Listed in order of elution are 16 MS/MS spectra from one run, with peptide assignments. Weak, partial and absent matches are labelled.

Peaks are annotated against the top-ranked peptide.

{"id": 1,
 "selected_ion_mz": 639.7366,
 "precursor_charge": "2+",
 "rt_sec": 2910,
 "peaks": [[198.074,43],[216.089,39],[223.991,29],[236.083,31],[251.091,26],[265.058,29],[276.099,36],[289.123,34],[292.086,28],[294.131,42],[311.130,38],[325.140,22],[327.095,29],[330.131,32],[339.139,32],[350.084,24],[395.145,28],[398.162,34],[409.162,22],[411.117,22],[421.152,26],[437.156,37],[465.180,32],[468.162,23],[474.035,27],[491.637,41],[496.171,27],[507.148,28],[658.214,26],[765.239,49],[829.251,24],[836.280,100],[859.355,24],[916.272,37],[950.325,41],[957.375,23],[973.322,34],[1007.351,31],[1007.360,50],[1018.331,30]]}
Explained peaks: y_7 = 836.280 | y_8 +N = 950.325 | y_9 +G = 1007.351 | b_4-H2O = 311.130 | b_10-NH3 = 957.375
Leading candidate: DGVGNSSGNWHC[+45.9877]
ID confidence: highly likely, 90%
Other candidates: none found

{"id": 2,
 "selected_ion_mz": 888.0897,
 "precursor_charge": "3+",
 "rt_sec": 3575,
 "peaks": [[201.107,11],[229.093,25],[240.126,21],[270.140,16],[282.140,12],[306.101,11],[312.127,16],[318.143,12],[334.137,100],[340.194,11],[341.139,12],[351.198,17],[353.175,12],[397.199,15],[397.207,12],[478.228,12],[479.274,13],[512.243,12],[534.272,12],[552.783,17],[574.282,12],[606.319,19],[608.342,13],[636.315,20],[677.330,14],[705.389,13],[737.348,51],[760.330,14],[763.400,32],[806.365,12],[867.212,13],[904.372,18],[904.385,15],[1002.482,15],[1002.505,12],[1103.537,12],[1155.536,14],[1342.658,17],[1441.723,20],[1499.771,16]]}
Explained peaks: y_3 +PM(+15.99)A = 334.137 | b_3 +DPQ = 341.139 | b_7 = 737.348 | b_10 +PPA = 1002.482 | b_11 +T = 1103.537 | b_14 +PAA = 1342.658 | b_15 +V = 1441.723 | y_7-CH4SO = 512.243 | internal PLGE = 397.207
Leading candidate: DPQPLGEPPATPAAVGPTTMASGGGAPM(+15.99)A
ID confidence: more likely than not, 75%
Other candidates: DPQPLGEPPATPAAVGPTTM(+15.99)ASGGGAPMA - less likely, 15%

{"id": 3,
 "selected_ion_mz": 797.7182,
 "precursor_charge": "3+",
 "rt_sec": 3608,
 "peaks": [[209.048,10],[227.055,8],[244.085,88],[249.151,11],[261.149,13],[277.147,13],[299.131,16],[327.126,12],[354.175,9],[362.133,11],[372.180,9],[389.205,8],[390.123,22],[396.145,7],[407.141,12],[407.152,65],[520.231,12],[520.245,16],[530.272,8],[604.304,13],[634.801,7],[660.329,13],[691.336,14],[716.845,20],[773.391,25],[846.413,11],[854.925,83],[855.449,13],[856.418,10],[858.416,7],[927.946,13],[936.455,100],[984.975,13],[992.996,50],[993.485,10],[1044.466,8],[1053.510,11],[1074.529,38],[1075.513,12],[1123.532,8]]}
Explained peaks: y_6 = 604.304 | y_7 +S = 691.336 | y_13(2+) = 716.845 | y_14(2+) +L = 773.391 | y_15(2+) +Y = 854.925 | y_16(2+) +Y = 936.455 | y_17(2+) +L = 992.996 | y_18(2+) +Y = 1074.529 | b_3 +DQY = 407.152 | b_4 +L = 520.245 | y_10-NH3 = 1044.466 | y_15-NH3(2+) = 846.413 | y_16-NH3(2+) = 927.946
Leading candidate: DQYLYYLNRTQNQSGSAQNK
ID confidence: highly likely, 90%
Other candidates: none found

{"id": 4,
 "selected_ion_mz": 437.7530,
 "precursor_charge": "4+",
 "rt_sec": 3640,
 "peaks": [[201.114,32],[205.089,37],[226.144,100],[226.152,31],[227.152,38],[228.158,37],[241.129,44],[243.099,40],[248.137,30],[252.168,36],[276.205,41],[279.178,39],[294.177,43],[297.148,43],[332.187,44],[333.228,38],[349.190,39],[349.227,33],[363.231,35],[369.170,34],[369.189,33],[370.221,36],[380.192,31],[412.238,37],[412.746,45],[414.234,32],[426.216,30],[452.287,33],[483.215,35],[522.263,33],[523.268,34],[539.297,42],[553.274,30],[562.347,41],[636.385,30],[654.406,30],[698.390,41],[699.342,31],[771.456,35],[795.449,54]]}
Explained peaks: y_6-NH3 = 699.342
Leading candidate: DLKPGAPKPKANQQKQ
ID confidence: about even, 60%
Other candidates: something unlisted - about even, 40%

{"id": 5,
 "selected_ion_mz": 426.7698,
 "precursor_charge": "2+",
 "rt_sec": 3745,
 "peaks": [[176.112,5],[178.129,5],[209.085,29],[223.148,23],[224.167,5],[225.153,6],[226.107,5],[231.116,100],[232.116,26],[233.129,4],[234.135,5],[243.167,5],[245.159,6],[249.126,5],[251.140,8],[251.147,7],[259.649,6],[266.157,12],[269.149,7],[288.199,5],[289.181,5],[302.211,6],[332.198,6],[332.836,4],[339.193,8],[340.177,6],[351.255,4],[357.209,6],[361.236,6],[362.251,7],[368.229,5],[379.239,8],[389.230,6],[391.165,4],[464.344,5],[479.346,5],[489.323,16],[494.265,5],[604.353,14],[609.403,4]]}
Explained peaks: y_3 +HLV = 368.229 | y_5 +LK = 609.403 | b_3 +DKL = 357.209 | b_5-H2O = 604.353
Leading candidate: DKLKHLV
ID confidence: highly likely, 85%
Other candidates: something unlisted - less likely, 15%

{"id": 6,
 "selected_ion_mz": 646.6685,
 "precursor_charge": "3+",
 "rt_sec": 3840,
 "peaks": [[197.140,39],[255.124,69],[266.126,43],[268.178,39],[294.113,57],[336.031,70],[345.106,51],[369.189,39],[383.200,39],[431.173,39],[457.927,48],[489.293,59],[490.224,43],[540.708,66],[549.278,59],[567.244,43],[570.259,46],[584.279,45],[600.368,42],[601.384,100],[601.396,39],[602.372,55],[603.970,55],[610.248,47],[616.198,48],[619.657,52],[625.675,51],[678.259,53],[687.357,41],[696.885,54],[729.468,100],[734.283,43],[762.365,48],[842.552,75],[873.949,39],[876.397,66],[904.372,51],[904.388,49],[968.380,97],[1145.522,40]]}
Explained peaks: y_6 = 729.468 | y_7 +L = 842.552 | b_7 = 968.380 | b_9-CH4SO = 1145.522
Leading candidate: DM(+15.99)RQEYEQLIAKNRK
ID confidence: about even, 60%
Other candidates: something unlisted - about even, 40%

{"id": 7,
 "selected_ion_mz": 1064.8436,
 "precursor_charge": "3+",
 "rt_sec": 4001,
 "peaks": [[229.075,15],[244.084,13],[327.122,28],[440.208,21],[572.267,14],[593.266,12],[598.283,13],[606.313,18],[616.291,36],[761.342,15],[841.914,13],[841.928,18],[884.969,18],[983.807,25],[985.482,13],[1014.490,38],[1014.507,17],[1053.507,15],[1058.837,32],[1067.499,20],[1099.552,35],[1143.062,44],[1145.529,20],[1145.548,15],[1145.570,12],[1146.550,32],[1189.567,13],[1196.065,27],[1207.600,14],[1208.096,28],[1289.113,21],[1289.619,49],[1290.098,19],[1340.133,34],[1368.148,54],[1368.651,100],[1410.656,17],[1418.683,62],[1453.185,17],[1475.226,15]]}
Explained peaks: y_19(2+) = 1014.490 | y_21(2+) +AV = 1099.552 | y_22(2+) +S = 1143.062 | y_23(2+) +E = 1207.600 | y_24(2+) +Y = 1289.113 | y_26(2+) +GT = 1368.148 | y_27(2+) +T = 1418.683 | y_28(2+) +L = 1475.226 | y_28(3+) = 983.807 | b_7 = 616.291 | b_28(2+) = 1453.185 | b_5-H2O = 440.208 | b_7-H2O = 598.283 | b_8-H2O = 761.342 | prec-H2O(3+) = 1058.837 | y_23(2+)+i = 1208.096 | y_24(2+)+i = 1289.619 | y_26(2+)+i = 1368.651
Leading candidate: DGALTGTYESAVGNAESRYVLTGRYDSAPAT
ID confidence: highly likely, 90%
Other candidates: none found

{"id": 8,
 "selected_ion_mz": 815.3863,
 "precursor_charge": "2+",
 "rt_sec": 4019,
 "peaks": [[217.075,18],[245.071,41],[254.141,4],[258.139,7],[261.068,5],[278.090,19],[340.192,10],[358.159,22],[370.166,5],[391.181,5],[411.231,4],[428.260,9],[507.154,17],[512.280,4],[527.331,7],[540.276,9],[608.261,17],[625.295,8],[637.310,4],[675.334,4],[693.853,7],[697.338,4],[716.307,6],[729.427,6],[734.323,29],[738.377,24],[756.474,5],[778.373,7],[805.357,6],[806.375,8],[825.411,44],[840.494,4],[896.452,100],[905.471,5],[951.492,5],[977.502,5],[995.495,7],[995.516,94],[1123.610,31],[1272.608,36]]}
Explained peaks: y_5 = 625.295 | y_6 +L = 738.377 | y_7 +S = 825.411 | y_8 +A = 896.452 | y_9 +V = 995.516 | y_10 +K = 1123.610 | y_11 +C[+45.9877] = 1272.608 | b_3 +DEL = 358.159 | b_4 +C[+45.9877] = 507.154 | b_6 +KV = 734.323 | b_7 +A = 805.357 | y_9-H2O = 977.502 | b_6-H2O = 716.307 | prec-H2O(2+) = 806.375 | internal LC[+45.9877]K = 391.181 | internal ASLR = 428.260
Leading candidate: DELC[+45.9877]KVASLRETYG
ID confidence: highly likely, 90%
Other candidates: none found

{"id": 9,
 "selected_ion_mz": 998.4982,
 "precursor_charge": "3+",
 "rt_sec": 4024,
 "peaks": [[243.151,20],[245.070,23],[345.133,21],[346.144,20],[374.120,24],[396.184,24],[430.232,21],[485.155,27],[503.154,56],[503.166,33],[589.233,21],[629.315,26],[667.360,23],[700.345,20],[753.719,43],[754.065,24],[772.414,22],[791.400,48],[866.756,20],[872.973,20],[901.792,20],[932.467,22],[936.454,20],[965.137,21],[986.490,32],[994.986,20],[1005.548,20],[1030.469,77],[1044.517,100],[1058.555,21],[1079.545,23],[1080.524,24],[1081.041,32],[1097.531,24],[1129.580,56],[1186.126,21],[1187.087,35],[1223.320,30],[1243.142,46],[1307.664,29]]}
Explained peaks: b_3 +DEE = 374.120 | b_4 +E = 503.166 | b_9 = 1030.469 | b_18(2+) = 994.986 | b_19(2+) +V = 1044.517 | b_21(2+) +AV = 1129.580 | b_23(2+) +NL = 1243.142 | y_21-H2O(2+) = 1081.041 | b_4-H2O = 485.155
Leading candidate: DEEEIKATNPVATERFGTVAVNLQSSST
ID confidence: highly likely, 90%
Other candidates: none found

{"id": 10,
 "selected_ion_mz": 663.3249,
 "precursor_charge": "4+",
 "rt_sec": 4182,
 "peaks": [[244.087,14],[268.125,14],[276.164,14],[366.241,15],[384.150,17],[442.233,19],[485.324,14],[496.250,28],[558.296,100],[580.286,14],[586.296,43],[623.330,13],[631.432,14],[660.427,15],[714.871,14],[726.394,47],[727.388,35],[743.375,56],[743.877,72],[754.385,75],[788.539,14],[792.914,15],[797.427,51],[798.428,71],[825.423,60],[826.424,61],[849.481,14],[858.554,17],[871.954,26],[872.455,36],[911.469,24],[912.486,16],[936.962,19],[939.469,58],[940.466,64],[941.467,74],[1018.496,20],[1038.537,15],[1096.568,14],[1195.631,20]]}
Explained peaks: y_4 = 496.250 | y_12(2+) = 714.871 | y_13(2+) +G = 743.375 | y_14(2+) +V = 792.914 | y_16(2+) +SA = 871.954 | y_13(2+)+i = 743.877 | y_16(2+)+i = 872.455
Leading candidate: DGALTGTYESAVGNAESRYVLTGRY
ID confidence: about even, 60%
Other candidates: something unlisted - about even, 40%
Probably mixed in: DAVRGSPAANVGVKVFKKAA, charge 3, m/z 662.38; its peaks: b_6 = 586.296 | b_8 = 754.385 | b_9 = 825.423 | b_10 = 939.469 | b_11 = 1038.537

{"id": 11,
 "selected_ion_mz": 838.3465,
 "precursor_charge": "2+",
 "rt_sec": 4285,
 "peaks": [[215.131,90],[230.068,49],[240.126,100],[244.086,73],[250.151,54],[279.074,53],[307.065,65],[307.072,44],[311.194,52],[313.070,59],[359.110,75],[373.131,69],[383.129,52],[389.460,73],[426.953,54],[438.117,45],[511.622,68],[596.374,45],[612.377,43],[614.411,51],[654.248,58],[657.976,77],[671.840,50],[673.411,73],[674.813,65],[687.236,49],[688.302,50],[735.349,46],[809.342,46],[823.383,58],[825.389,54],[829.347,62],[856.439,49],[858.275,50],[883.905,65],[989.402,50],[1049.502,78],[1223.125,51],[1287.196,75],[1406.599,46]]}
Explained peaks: y_5 = 687.236 | y_8 +SSK = 989.402 | b_12-NH3(2+) = 671.840 | prec-H2O(2+) = 829.347
Leading candidate: DNQDTISSKLKEC[+45.9877]C[+45.9877]
ID confidence: about even, 60%
Other candidates: something unlisted - about even, 40%

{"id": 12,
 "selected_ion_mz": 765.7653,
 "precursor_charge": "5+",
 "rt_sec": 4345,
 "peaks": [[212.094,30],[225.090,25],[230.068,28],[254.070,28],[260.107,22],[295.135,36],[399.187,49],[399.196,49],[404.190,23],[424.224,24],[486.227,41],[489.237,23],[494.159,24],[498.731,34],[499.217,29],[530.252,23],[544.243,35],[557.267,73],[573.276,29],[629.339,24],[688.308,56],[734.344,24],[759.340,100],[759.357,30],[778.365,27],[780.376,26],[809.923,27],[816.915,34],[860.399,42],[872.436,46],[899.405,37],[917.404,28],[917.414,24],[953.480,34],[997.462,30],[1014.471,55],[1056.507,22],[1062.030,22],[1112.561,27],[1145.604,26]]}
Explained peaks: y_3 +HKD = 399.196 | y_4 +S = 486.227 | y_5 +A = 557.267 | y_6 +M = 688.308 | y_7 +A = 759.340 | y_8 +T = 860.399 | y_9 +G = 917.414 | y_10 +P = 1014.471 | y_9-H2O = 899.405 | y_10-H2O(2+) = 498.731 | y_10-NH3(2+) = 499.217
Leading candidate: DNNNSNFTWTGASKYNLNGRESIINPGTAMASHKD
ID confidence: about even, 60%
Other candidates: something unlisted - about even, 40%

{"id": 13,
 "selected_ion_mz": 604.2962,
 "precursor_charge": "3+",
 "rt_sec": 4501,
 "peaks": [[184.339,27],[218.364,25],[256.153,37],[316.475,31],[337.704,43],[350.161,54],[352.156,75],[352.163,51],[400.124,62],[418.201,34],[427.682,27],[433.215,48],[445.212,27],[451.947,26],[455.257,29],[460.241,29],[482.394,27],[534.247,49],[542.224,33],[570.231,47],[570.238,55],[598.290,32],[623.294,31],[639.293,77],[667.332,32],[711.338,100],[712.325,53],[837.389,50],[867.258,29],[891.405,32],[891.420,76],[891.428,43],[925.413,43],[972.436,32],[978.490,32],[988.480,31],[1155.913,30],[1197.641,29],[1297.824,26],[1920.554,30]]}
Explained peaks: y_3 +QDR = 418.201 | y_7 = 891.420 | y_8 +P = 988.480 | b_3 +DVH = 352.163 | b_6 +VMG = 639.293 | b_4-H2O = 433.215 | prec-H2O(3+) = 598.290
Leading candidate: DVHVMGALPGMVWQDR
ID confidence: highly likely, 90%
Other candidates: none found

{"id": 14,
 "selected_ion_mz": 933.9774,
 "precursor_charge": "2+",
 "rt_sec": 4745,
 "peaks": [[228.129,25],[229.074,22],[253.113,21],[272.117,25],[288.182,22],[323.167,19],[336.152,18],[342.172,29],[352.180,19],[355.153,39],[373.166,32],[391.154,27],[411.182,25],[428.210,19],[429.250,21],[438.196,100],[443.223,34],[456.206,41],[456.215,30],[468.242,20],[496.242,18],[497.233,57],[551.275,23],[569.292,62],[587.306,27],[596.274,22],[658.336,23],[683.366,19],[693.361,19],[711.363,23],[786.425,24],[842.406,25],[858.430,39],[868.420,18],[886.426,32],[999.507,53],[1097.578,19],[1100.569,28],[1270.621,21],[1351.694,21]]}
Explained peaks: y_3 +VFS = 352.180 | b_4 = 373.166 | b_6 +TI = 587.306 | b_7 +A = 658.336 | b_9 +NN = 886.426 | b_10 +L = 999.507 | b_11 +T = 1100.569 | b_5-H2O = 456.206 | b_6-H2O = 569.292 | b_9-H2O = 868.420 | b_13-H2O = 1270.621 | a_9 = 858.430 | internal NNLT = 443.223
Leading candidate: DGVTTIANNLTSTVQVFS
ID confidence: highly likely, 90%
Other candidates: none found

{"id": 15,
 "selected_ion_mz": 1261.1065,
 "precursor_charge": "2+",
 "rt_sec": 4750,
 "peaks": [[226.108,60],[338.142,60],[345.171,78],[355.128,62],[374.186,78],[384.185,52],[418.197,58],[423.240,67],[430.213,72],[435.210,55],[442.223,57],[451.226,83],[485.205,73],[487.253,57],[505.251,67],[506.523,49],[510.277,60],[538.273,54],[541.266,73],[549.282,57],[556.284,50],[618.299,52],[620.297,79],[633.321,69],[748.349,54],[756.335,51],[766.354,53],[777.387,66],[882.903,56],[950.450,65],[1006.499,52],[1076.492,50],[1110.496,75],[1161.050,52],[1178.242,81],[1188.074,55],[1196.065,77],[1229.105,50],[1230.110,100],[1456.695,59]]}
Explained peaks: y_7 = 633.321 | b_4 = 538.273 | b_6 +PM = 766.354 | y_5-H2O = 487.253 | b_5-NH3 = 618.299 | b_6-H2O = 748.349 | prec-CH4SO(2+) = 1229.105
Leading candidate: DKFFPMSGVM(+15.99)IFGKESAGASNTAL
ID confidence: about even, 60%
Other candidates: something unlisted - about even, 40%

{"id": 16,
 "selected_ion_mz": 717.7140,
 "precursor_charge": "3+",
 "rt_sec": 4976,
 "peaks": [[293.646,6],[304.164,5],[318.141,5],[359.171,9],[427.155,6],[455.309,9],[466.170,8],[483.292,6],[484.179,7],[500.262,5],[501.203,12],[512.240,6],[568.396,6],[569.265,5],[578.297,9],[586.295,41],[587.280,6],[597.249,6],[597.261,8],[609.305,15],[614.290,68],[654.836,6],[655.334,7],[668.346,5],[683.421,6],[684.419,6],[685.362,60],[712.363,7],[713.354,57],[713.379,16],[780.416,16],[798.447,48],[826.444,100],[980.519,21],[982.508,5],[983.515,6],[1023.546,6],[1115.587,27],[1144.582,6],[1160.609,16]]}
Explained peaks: b_5 = 501.203 | b_6 +L = 614.290 | b_7 +V = 713.354 | b_8 +L = 826.444 | b_10 +PG = 980.519 | y_6-NH3 = 587.280 | y_12-NH3(2+) = 654.836 | b_4-NH3 = 427.155 | b_5-NH3 = 484.179 | b_6-NH3 = 597.261 | a_6 = 586.295 | a_7 = 685.362 | a_8 = 798.447 | internal PFN = 359.171 | internal PGYKY = 609.305 | y_12-NH3(2+)+i = 655.334
Leading candidate: DDGRGLVLPGYKYLGPFNGL
ID confidence: highly likely, 90%
Other candidates: none found

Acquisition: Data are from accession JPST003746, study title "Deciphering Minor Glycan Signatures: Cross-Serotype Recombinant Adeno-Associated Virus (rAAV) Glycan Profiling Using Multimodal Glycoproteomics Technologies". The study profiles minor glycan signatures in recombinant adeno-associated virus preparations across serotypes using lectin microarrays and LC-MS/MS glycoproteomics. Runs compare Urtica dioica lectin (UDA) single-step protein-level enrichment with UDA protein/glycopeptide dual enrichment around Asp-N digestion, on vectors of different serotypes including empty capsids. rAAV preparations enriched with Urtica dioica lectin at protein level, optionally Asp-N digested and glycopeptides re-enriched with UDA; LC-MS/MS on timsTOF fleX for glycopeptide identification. Sample details: organism: adeno-associated virus (recombinant vector); material: purified recombinant AAV vector preparation. Digested with Asp-N. Acquisition instrument: timsTOF fleX MALDI-2.